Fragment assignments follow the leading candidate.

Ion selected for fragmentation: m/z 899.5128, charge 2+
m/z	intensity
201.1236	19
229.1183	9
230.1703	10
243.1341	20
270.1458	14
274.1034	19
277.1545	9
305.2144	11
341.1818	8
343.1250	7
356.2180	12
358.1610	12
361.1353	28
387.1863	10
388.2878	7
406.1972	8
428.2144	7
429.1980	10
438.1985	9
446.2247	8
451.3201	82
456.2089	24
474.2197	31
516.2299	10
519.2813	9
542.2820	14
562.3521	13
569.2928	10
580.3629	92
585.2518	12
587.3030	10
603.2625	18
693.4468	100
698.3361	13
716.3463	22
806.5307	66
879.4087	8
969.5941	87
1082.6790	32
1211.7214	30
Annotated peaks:
451.3201,y1 +K[+304.2071]
580.3629,y2 +E
693.4468,y3 +L
806.5307,y4 +L
969.5941,y5 +Y
1082.6790,y6 +I
1211.7214,y7 +E
201.1236,b2 +LS
474.2197,b5 +SAD
587.3030,b6 +I
716.3463,b7 +E
562.3521,y2-H2O
270.1458,b3-H2O
341.1818,b4-H2O
456.2089,b5-H2O
569.2928,b6-H2O
698.3361,b7-H2O
446.2247,a5
229.1183,int. DI
243.1341,int. IE
274.1034,int. SAD
277.1545,int. IY
356.2180,int. IEI
358.1610,int. DIE
361.1353,int. SSAD
387.1863,int. SADI
406.1972,int. EIY
429.1980,int. ADIE
519.2813,int. IEIY
305.2144,tag ion
Likeliest peptide: LSSADIEIYLLEK[+304.2071]
Match probability: 0.99
Mods: a TMTpro tag on K13 | Formula: C76[13C]7H137N15[15N]2O26 | Error: +0.8 ppm | Organism: Python bivittatus

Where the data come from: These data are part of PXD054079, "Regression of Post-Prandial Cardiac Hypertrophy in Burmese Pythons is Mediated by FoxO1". Species: Python bivittatus. Sample details: material: heart ventricle tissue; mixed: pooled feeding timepoints (TMT multiplex). The digestion used trypsin. Acquisition instrument: Q Exactive HF-X. Where isotope peaks gave a fragment's charge, it was converted to its singly charged m/z.